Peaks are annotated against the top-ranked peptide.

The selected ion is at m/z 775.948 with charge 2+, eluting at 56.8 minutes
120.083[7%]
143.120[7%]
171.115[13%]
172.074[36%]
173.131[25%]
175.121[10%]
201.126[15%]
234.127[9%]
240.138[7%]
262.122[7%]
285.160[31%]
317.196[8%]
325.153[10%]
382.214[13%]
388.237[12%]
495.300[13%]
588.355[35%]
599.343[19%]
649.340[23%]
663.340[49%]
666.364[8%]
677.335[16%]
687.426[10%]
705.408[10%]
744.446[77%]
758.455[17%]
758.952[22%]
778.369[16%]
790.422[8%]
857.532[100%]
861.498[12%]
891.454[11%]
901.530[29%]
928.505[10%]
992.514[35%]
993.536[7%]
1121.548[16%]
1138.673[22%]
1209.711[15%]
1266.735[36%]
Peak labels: 143.12 -> int LG-CO; 171.12 -> int LG; 172.07 -> b2; 173.13 -> int SI-CO; 175.12 -> y1; 201.13 -> int SI; 285.16 -> b3; 317.20 -> y3; 325.15 -> b4-NH3; 388.24 -> y4; 588.36 -> y6; 677.34 -> b8-NH3; 687.43 -> y7; 744.45 -> y8; 790.42 -> b9-NH3; 857.53 -> y9; 1138.67 -> y12; 1209.71 -> y13; 1266.74 -> y14
Matches:
  GNLGAN[Ammonia-loss]AILGVSIAAAR (prob. 70%)

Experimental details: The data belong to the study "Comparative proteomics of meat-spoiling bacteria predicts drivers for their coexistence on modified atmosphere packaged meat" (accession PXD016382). Conditions of this sample: material: bacterial cells; medium: meat simulation medium; time: exponential growth phase. The protease here was trypsin. The measurements used Q Exactive HF-X as the mass spectrometer and HCD for fragmentation.